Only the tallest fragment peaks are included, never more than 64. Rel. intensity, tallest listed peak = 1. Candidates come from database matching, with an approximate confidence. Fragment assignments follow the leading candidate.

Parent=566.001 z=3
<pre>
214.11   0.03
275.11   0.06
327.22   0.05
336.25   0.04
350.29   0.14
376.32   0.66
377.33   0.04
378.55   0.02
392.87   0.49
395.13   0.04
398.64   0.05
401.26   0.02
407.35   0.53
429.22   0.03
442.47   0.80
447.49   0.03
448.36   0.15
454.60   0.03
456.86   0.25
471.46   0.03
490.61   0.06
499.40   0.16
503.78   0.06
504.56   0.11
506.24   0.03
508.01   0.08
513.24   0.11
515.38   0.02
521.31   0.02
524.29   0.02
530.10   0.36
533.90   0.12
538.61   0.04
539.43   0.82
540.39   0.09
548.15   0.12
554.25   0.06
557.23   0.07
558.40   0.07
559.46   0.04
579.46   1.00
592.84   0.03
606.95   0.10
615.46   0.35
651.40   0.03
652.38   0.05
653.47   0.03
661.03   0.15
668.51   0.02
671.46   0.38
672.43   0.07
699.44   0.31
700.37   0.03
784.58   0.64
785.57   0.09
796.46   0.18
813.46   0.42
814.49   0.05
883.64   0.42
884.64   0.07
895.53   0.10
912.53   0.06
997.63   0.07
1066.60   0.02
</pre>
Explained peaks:
y1	376.32
y2	539.43
y3	699.44
y3++	350.29
y4	813.46
y4++	407.35
y5	912.53
y5++	456.86
y6++	513.24
b2	471.46
b3	558.40
b4	671.46
b5	784.58
b5++	392.87
b6	883.64
b6++	442.47
b7	997.63
b7++	499.40
b8++	579.46
y4-NH3	796.46
y5-NH3	895.53
b9++ or y9-H2O++	661.03
y1 iso1	377.33
b4 iso1	672.43
y3 iso1	700.37
b5 iso1	785.57
y4 iso1	814.49
b6 iso1	884.64
Peptide matches:
#1 (+229.16)-QLSILVNC(+57.02)YK(+229.16) (0.99)
Theoretical neutral mass: 1694.9795 Da
Share of listed intensity explained: 77%
Source protein: E3 ubiquitin-protein ligase MSL2 (MSL2, Q9HCI7)
Organism: Homo sapiens
Order not shown by the fragments: Q1-L2

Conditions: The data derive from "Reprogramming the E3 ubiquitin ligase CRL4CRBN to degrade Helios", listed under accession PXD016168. Organism: Homo sapiens. The sample: run type: fraction series; strain: Jurkat; material: cells; health: T-cell acute lymphoblastic leukemia cell line; time: 4 hours; tmt channels: vehicle (DMSO) x3, ALV1 1 µM, ALV2 1 µM; fraction: 23. Digestion protease: trypsin. Acquisition: CID on Orbitrap Fusion Lumos. The fragment scans are low resolution (about ±0.5 m/z).